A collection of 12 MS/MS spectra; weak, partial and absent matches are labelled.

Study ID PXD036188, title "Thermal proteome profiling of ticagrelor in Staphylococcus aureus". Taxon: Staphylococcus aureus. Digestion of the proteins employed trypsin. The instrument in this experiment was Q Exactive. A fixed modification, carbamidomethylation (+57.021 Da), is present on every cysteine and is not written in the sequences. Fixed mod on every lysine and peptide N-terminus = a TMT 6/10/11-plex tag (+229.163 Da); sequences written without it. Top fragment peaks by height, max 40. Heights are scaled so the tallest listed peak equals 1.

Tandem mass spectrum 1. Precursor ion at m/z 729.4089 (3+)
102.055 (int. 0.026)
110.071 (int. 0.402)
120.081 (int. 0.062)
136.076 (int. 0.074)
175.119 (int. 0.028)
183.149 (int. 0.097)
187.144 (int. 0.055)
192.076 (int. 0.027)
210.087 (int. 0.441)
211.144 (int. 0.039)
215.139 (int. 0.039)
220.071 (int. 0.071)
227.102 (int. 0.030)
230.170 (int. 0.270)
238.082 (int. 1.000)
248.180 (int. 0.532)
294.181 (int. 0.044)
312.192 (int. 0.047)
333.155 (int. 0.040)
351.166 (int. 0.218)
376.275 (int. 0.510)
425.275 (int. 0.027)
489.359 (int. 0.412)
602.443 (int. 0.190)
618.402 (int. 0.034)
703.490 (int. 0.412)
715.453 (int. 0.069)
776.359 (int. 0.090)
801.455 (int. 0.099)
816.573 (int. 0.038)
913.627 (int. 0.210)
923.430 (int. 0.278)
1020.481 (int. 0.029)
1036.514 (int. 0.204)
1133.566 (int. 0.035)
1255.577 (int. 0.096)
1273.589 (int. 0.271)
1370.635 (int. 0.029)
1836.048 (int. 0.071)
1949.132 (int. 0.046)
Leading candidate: no confident match
Observed mass: 2185.205 Da

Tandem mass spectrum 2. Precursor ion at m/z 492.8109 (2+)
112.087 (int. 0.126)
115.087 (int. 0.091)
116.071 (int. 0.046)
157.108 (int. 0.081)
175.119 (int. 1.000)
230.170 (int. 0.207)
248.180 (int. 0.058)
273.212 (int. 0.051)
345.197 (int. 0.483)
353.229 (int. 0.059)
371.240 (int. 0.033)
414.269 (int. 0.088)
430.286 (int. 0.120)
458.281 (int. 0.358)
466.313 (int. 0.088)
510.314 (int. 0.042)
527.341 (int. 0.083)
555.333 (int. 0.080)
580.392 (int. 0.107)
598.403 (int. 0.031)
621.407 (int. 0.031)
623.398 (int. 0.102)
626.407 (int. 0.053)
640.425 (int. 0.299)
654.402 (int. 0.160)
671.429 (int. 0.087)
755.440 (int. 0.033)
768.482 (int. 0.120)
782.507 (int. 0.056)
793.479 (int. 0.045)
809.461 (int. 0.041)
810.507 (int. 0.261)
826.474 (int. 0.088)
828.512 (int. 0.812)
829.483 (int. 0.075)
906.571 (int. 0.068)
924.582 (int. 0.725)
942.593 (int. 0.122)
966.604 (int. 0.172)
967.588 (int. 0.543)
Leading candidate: no confident match
Observed mass: 983.607 Da

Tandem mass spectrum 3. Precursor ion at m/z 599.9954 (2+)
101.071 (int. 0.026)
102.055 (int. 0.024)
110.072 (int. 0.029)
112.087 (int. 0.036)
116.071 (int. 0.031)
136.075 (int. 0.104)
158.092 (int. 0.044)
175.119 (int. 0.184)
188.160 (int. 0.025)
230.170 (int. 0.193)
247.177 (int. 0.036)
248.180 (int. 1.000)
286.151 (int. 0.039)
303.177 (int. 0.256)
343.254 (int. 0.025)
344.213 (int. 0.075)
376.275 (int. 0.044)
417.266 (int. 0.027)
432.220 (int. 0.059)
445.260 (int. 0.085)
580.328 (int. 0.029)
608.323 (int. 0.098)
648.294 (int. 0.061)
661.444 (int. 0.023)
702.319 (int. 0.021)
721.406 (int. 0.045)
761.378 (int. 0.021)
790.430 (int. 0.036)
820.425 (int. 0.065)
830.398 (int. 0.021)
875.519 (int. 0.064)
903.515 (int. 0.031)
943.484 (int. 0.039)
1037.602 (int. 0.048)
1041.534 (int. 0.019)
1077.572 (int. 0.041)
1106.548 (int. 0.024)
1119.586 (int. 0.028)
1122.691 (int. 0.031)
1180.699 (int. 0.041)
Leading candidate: unidentified
Observed mass: 1197.976 Da

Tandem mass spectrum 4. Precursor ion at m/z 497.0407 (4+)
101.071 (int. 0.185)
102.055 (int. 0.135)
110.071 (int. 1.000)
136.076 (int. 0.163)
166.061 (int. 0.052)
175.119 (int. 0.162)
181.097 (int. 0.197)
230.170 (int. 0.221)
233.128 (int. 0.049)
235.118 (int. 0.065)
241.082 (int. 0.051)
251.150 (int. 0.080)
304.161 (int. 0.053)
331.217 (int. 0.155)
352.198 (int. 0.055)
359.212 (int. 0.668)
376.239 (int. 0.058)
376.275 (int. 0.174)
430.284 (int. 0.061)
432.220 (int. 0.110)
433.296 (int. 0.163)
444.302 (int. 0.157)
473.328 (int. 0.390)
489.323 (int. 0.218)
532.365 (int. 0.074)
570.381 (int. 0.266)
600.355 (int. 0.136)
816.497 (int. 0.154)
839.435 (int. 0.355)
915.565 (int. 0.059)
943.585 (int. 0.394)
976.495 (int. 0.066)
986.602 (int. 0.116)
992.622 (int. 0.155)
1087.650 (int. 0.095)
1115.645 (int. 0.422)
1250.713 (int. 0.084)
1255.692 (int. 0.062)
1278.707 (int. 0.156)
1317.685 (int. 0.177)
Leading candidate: KNDVAEYHPPK - 99%
Intensity explained: 46%; Observed mass: 1984.134 Da
Peak annotations: 110.071 -> immonium H | 1115.645 -> b6 | 473.328 -> y2 | 570.381 -> y3 | 230.170 -> whole tag | 376.275 -> y1 | 136.076 -> immonium Y | 1278.707 -> b7 | 816.497 -> b3 | 102.055 -> immonium E | 986.602 -> b5 | 1087.650 -> a6 | 1250.713 -> a7 | 915.565 -> b4

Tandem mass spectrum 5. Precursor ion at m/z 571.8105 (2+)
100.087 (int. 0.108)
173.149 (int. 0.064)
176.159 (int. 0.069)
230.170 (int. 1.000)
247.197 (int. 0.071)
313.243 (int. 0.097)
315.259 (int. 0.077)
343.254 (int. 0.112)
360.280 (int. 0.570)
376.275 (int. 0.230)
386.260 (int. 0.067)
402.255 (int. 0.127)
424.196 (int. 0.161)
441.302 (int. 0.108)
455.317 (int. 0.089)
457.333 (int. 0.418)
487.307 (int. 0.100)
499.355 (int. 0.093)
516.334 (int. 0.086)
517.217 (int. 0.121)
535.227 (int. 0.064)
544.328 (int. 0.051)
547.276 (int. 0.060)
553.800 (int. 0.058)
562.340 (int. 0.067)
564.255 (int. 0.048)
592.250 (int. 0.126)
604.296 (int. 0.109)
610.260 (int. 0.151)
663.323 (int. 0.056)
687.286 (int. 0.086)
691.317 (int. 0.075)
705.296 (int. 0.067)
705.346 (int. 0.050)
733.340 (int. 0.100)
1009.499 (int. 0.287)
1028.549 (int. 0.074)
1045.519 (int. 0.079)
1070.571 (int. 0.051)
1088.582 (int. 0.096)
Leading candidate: unknown
Observed mass: 1141.606 Da

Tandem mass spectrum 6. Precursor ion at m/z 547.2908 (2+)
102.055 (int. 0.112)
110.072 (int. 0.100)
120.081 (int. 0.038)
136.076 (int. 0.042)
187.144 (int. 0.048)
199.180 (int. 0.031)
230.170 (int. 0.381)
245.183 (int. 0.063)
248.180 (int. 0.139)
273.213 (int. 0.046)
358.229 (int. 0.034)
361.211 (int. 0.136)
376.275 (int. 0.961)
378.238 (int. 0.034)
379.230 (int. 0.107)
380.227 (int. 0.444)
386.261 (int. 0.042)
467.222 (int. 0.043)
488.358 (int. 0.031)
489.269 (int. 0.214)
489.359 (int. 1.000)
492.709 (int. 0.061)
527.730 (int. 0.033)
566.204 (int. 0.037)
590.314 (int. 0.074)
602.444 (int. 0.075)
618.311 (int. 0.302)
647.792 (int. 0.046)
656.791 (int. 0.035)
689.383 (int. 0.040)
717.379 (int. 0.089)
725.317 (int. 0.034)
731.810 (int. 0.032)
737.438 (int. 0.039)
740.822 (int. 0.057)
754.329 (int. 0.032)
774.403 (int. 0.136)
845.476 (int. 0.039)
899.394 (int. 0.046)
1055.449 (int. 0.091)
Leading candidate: none found
Observed mass: 1092.567 Da

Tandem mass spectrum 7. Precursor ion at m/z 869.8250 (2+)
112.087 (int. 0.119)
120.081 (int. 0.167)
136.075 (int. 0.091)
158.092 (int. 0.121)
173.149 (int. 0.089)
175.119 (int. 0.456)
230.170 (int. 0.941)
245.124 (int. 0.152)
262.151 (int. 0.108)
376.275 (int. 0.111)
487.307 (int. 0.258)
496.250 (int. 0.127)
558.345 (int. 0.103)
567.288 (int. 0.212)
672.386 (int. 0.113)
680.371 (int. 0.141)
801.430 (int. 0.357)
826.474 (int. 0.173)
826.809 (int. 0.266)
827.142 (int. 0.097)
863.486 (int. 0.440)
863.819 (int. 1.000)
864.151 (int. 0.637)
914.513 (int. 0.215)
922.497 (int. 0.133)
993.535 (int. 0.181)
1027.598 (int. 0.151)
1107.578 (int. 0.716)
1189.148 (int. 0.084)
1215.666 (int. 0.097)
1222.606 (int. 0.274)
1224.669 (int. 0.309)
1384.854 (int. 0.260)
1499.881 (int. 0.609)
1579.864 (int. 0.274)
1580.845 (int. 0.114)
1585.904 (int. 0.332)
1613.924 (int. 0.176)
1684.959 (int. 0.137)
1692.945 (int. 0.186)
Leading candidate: no peptide assigned
Observed mass: 1737.635 Da

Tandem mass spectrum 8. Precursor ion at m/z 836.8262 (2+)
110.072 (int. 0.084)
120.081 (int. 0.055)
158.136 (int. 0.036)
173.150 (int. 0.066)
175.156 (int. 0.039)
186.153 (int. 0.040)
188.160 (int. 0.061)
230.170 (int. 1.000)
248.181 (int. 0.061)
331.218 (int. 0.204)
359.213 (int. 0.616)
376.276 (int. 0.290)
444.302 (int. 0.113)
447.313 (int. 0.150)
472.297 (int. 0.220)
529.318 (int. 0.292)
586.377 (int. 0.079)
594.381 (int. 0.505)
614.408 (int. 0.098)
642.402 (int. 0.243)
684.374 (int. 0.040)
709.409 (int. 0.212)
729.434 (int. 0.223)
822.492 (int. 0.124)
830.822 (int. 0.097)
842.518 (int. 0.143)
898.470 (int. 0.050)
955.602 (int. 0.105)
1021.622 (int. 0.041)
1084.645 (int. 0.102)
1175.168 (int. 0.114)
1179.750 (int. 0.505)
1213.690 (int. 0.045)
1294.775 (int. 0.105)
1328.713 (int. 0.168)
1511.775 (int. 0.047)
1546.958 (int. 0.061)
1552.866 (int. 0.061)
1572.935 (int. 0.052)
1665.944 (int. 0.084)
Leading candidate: unknown
Observed mass: 1671.638 Da

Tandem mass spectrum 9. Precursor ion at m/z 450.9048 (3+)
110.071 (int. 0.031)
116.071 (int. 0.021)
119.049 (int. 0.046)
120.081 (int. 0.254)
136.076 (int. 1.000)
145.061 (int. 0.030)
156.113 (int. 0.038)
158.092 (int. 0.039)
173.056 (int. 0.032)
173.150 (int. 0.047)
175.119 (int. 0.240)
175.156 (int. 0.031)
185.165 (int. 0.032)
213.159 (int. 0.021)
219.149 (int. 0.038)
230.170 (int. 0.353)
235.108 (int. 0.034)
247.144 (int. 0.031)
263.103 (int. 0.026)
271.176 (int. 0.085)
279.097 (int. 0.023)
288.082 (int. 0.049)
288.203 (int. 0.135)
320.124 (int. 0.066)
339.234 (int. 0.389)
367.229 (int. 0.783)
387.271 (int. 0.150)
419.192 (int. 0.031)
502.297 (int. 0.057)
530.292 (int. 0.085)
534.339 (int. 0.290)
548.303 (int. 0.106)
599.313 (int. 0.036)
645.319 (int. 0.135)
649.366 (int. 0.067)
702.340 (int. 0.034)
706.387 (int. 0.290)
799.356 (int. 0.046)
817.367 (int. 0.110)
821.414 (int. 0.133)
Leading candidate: no peptide assigned
Observed mass: 1349.693 Da

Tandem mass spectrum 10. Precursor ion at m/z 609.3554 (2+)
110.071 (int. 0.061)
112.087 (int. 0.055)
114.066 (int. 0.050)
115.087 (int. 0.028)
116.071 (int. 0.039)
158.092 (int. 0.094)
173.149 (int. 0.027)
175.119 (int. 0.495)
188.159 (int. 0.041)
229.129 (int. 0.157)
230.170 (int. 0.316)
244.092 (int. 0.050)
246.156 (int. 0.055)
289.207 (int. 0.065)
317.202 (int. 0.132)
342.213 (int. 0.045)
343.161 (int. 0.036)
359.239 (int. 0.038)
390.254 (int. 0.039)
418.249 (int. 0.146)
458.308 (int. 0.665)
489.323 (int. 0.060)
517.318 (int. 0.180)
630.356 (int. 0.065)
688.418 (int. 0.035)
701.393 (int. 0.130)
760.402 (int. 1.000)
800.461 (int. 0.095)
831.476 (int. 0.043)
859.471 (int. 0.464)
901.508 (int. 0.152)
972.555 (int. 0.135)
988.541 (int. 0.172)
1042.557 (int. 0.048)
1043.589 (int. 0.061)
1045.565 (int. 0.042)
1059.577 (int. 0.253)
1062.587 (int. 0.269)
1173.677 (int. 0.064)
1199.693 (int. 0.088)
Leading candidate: no confident match
Observed mass: 1216.696 Da

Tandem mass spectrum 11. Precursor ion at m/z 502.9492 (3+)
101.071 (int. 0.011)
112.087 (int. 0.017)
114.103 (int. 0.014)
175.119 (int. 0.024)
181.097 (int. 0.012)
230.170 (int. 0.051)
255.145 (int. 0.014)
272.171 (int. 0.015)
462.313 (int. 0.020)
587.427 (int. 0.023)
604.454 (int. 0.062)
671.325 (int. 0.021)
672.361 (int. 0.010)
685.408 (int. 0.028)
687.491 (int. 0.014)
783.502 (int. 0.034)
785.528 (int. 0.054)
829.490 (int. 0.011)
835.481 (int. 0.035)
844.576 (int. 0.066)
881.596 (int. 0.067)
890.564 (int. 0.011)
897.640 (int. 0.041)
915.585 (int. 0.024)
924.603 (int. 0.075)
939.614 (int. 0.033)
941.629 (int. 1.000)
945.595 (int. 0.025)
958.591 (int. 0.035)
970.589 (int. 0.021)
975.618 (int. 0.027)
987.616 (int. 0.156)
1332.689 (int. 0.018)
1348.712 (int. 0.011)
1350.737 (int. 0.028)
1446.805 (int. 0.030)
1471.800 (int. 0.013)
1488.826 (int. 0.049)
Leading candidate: NGRDSESKR - 35%
Observed mass: 1505.826 Da
Peak annotations: 230.170 -> whole tag | 835.481 -> y5 | 175.119 -> y1 | 112.087 -> immonium R-NH3 | 672.361 -> b4

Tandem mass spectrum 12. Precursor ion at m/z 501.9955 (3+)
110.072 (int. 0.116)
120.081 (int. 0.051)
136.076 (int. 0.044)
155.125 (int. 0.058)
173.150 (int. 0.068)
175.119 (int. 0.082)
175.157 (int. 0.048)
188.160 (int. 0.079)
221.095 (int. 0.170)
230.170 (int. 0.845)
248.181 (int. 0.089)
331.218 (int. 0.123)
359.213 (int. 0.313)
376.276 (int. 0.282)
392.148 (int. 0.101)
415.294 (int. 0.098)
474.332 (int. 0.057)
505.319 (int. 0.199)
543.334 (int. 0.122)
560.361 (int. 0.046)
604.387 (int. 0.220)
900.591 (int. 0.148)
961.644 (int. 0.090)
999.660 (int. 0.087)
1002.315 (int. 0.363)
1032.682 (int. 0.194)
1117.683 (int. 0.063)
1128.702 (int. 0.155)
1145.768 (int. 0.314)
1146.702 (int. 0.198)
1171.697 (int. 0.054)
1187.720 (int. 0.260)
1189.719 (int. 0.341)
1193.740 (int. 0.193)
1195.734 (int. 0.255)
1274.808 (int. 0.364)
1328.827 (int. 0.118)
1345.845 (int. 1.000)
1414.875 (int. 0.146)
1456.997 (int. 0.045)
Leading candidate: ELAKVEK - 95%
Intensity explained: 41%; Taxon: Staphylococcus aureus; Observed mass: 1502.965 Da
Peak annotations: 230.170 -> whole tag | 1145.768 -> y6 | 359.213 -> b1 | 376.276 -> y1 | 604.387 -> y3 | 505.319 -> y2 | 1032.682 -> y5 | 1128.702 -> b6 | 900.591 -> b4 | 331.218 -> a1 | 543.334 -> b3 | 961.644 -> y4 | 999.660 -> b5